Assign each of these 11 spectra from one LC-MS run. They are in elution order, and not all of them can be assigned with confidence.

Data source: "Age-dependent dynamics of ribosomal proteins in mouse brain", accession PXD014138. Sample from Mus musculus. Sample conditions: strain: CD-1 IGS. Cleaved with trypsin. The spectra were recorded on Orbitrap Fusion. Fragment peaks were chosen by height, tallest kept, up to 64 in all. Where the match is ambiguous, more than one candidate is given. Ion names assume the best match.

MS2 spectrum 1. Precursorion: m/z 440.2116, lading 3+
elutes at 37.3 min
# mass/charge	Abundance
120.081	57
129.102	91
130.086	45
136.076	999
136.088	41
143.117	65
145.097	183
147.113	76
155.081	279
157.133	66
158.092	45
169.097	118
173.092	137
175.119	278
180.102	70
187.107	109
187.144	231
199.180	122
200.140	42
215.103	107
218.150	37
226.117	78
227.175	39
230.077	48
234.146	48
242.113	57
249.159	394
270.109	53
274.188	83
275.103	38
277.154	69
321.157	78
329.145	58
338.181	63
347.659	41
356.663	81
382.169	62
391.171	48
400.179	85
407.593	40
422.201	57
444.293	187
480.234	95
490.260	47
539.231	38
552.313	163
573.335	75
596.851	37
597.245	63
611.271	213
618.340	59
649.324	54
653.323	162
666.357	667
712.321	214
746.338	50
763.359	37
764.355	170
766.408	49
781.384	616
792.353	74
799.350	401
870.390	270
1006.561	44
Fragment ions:
136.08 immonium Y
799.35 y7
249.16 a2
175.12 y1
870.39 y8
712.32 y6
611.27 y5
480.23 y4
400.18 y7 2+
356.66 y6 2+
277.15 b2
391.17 y7-H2O 2+
158.09 y1-NH3
347.66 y6-H2O 2+
Possible sequences:
1) YLATASTMD(-18.01)HAR: very likely
PTMs: dehydration on D9; Calculated monoisotopic mass: 1317.6136 Da; Bonds covered: 7 of 11; Organism: Mus musculus

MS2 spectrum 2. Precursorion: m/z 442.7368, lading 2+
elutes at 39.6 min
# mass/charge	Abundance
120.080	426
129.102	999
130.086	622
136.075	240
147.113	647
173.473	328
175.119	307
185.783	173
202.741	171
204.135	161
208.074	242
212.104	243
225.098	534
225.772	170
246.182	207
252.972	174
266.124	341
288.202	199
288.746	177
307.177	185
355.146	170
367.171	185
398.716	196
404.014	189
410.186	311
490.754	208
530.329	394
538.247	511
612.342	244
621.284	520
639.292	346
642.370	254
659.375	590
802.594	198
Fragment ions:
129.10 y1-H2O
147.11 y1
130.09 y1-NH3
621.28 b5-H2O
538.25 b4
639.29 b5
410.19 b3
612.34 y5
246.18 y2
367.17 internal HQT
Possible sequences:
1) (+27.99)-IMHQTVK: very likely
PTMs: formylation on the N-terminus; Calculated monoisotopic mass: 883.4586 Da; Bonds covered: 5 of 6; Organism: Mus musculus

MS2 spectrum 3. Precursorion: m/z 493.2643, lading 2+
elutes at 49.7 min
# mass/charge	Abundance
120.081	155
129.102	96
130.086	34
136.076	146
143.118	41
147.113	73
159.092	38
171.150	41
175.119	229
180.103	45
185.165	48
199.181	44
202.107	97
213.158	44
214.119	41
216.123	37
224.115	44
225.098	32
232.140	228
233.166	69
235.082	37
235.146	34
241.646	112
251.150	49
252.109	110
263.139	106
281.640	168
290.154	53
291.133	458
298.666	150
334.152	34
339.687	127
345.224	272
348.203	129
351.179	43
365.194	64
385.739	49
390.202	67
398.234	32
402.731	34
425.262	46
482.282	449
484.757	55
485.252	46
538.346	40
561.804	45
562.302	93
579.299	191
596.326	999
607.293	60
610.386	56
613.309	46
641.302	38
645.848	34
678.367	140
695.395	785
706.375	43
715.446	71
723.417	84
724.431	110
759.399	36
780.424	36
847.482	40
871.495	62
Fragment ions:
596.33 y5
695.40 y6
291.13 b2
482.28 y4
345.22 y3
175.12 y1
232.14 y2
579.30 y5-NH3
298.67 y5 2+
136.08 immonium Y
678.37 y6-NH3
348.20 y6 2+
339.69 y6-NH3 2+
241.65 y4 2+
252.11 internal NH
263.14 a2
390.20 b3
365.19 internal NHL
290.15 y5-NH3 2+
251.15 internal HL
613.31 a5
224.12 internal NH-CO
351.18 internal VNH
214.12 internal VN
641.30 b5
Possible sequences:
1) (+27.99)-YVVNHLGR: very likely
PTMs: formylation on the N-terminus; Calculated monoisotopic mass: 984.5141 Da; Bonds covered: 6 of 7; Organism: Mus musculus

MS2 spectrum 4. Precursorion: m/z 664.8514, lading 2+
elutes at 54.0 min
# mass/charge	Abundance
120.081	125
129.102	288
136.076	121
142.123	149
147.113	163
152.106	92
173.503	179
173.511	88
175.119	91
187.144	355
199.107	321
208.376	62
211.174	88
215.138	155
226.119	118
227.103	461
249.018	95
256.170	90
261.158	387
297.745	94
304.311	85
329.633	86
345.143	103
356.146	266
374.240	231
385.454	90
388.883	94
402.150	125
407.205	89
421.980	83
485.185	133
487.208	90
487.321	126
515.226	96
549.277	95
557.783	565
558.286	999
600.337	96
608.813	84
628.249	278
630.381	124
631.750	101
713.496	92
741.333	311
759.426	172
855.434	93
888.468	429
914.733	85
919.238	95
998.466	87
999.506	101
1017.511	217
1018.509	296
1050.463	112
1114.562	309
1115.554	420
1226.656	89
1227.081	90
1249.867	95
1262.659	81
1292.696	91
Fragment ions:
557.78 y9 2+
888.47 y7
261.16 y2
187.14 a2
741.33 internal PEEEE(+14.02)I
1114.56 y9
129.10 y1-H2O
628.25 internal PEEEE(+14.02)
356.15 internal PEE
374.24 y3
1017.51 y8
759.43 y6
147.11 y1
215.14 b2
485.19 internal PEEE
487.32 y4
402.15 internal EEE(+14.02)
630.38 y5
999.51 y8-H2O
549.28 y9-NH3 2+
Possible sequences:
1) LTPEEEE(+14.02)ILNK: very likely
PTMs: methylation on E7; Calculated monoisotopic mass: 1327.6871 Da; Bonds covered: 9 of 10; Organism: Mus musculus

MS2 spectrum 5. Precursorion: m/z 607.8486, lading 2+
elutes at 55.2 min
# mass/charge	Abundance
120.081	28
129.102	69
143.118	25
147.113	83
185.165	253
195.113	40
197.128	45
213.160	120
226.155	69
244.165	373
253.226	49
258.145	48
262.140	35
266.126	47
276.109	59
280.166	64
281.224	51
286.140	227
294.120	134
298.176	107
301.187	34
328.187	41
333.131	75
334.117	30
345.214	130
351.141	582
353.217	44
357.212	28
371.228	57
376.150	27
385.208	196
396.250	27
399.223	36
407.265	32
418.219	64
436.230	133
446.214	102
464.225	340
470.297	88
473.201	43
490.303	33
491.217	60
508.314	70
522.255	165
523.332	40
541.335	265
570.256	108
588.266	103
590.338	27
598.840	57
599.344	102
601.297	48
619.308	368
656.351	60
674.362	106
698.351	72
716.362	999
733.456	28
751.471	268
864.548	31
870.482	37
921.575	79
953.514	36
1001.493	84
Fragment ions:
351.14 b3
244.17 y2
464.23 b4
751.47 y7
541.34 y5
294.12 b2
436.23 a4
345.21 y3
298.18 internal PVT
674.36 b6
446.21 b4-H2O
147.11 y1
921.58 y9
333.13 b3-H2O
508.31 internal PIPVT
226.16 y2-H2O
129.10 y1-H2O
280.17 internal PVT-H2O
656.35 b6-H2O
276.11 b2-H2O
598.84 prec-H2O 2+
266.13 a2
197.13 internal PV
328.19 y3-NH3
870.48 b8
953.51 b9-H2O
407.27 internal PIPV
864.55 y8
334.12 b3-NH3
733.46 y7-H2O
Possible sequences:
1) (+27.99)-QHGIPIPVTPK: very likely
PTMs: formylation on the N-terminus; Calculated monoisotopic mass: 1213.6819 Da; Bonds covered: 7 of 10; Organism: Mus musculus

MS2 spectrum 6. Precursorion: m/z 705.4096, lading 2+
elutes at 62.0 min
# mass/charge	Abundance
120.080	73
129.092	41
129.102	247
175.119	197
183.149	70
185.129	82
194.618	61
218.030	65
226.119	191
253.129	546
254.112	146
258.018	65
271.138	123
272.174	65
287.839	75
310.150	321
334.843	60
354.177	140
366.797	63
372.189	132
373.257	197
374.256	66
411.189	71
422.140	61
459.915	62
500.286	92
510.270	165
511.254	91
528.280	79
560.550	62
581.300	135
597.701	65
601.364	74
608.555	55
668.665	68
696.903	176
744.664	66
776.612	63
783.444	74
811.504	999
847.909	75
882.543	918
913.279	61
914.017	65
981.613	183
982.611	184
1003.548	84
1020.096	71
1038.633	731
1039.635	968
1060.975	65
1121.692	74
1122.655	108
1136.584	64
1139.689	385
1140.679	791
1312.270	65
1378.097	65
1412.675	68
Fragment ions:
811.50 y7
882.54 y8
1038.63 y10
253.13 b2-H2O
1139.69 y11
373.26 y3
175.12 y1
982.61 y9 iso1
981.61 y9
696.90 prec-NH3 2+
510.27 b5-H2O
254.11 b2-NH3
354.18 b3-H2O
581.30 b6-H2O
372.19 b3
271.14 b2
1122.66 y11-NH3
500.29 a5
511.25 b5-NH3
528.28 b5
601.36 y5
Possible sequences:
1) (+27.99)-NKTGVAPIIDVVR: very likely
PTMs: formylation on the N-terminus; Calculated monoisotopic mass: 1408.8038 Da; Bonds covered: 8 of 12; Organism: Mus musculus

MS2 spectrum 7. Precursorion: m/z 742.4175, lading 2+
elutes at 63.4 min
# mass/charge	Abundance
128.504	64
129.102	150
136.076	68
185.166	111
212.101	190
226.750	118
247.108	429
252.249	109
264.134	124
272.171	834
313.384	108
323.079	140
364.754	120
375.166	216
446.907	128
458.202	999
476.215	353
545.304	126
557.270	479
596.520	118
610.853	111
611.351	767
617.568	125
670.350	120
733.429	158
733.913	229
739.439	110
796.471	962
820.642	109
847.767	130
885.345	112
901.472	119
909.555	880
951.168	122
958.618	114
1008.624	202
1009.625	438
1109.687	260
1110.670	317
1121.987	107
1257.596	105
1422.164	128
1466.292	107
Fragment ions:
458.20 b4-H2O
796.47 y7
909.56 y8
272.17 y2
611.35 y5
557.27 b5-H2O
247.11 b2
476.22 b4
1109.69 y10
733.91 prec-NH3 2+
375.17 b3
1008.62 y9
670.35 b6-H2O
610.85 y11-NH3 2+
739.44 y6
Possible sequences:
1) (+27.99)-FAQTVIGKPIEPR: very likely
PTMs: formylation on the N-terminus; Calculated monoisotopic mass: 1482.8195 Da; Bonds covered: 8 of 12; Organism: Mus musculus

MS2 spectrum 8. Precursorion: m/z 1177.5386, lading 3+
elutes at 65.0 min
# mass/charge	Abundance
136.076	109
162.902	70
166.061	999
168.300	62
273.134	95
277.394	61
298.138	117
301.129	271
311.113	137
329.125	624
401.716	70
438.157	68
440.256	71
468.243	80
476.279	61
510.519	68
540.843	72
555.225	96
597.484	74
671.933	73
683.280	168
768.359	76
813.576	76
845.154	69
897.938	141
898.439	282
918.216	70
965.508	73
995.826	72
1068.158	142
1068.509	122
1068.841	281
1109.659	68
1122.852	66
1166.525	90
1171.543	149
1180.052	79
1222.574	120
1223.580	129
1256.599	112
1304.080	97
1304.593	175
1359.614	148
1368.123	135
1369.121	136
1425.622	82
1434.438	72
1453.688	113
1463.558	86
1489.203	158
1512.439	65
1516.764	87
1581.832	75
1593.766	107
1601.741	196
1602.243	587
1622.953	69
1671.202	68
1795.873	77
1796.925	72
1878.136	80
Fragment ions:
166.06 b1
329.13 b2
1602.24 y30 2+ iso1
898.44 y16 2+ iso1
301.13 a2
1601.74 y30 2+
683.28 b6
1171.54 prec-H2O 3+
1359.61 y25-NH3 2+
897.94 y16 2+
311.11 b2-H2O
1368.12 y25 2+
1222.57 y23 2+
298.14 internal PEA
1256.60 y11
136.08 immonium Y
1304.08 y24 2+
555.23 b4
468.24 internal PEAGI
476.28 y4
Possible sequences:
1) (+27.99)-HYPEAGIQYSSTTTGDGRPLDIEFSGSC(+57.02)SLEK: toss-up

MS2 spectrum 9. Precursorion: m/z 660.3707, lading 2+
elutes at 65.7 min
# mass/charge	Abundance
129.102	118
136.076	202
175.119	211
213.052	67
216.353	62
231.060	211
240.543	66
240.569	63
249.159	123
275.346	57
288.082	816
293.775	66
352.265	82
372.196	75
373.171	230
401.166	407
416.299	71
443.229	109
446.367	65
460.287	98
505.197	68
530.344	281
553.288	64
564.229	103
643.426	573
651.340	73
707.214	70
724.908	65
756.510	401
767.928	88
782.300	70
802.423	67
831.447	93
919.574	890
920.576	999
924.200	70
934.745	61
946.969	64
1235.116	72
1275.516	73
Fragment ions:
920.58 y7 iso1
919.57 y7
288.08 b3
643.43 y5
401.17 b4
756.51 y6
530.34 y4
373.17 a4
175.12 y1
231.06 b2
136.08 immonium Y
564.23 b5
460.29 y7 2+
416.30 y3
213.05 b2-H2O
Possible sequences:
1) (+27.99)-SDGIYIINLKR: very likely
PTMs: formylation on the N-terminus; Calculated monoisotopic mass: 1318.7245 Da; Bonds covered: 8 of 10; Organism: Mus musculus

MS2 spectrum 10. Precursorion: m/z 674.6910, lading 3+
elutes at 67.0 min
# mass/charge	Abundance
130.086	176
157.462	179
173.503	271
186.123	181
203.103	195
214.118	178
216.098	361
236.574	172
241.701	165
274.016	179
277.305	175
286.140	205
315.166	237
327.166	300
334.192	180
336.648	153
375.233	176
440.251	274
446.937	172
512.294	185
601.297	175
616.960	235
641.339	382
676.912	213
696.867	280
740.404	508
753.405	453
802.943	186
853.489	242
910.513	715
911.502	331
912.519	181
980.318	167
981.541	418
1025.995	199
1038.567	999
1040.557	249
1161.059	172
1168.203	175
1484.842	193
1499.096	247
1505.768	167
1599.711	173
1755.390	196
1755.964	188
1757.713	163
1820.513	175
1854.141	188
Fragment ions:
1038.57 y10
910.51 y8
740.40 y6
753.41 y15 2+
981.54 y9
641.34 y5
216.10 internal TN
696.87 y14 2+
853.49 y7
315.17 internal TNV
286.14 b3-H2O
203.10 b2
802.94 y16 2+
512.29 y4
186.12 internal NV-CO
214.12 internal NV
375.23 y3
Possible sequences:
1) TTTNVLGD(-18.01)SLGAGIVEHLSR: likely
2) TTTNVLGDS(-18.01)LGAGIVEHLSR: long shot
Localization is not certain.
Organism: Mus musculus

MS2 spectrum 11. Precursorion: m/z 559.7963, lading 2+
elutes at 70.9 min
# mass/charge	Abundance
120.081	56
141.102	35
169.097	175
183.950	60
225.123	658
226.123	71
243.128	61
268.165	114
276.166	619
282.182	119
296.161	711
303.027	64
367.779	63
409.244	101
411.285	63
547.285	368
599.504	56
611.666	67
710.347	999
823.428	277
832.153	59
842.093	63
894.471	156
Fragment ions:
710.35 y6
296.16 b3
225.12 b2
276.17 y2
547.29 y5
823.43 y7
169.10 internal PA
894.47 y8
282.18 internal PAI
268.17 a3
409.24 b4
141.10 internal PA-CO
Possible sequences:
1) (+27.99)-VPAIYGVDTR: very likely
PTMs: formylation on the N-terminus; Calculated monoisotopic mass: 1117.5768 Da; Bonds covered: 5 of 9; Organism: Mus musculus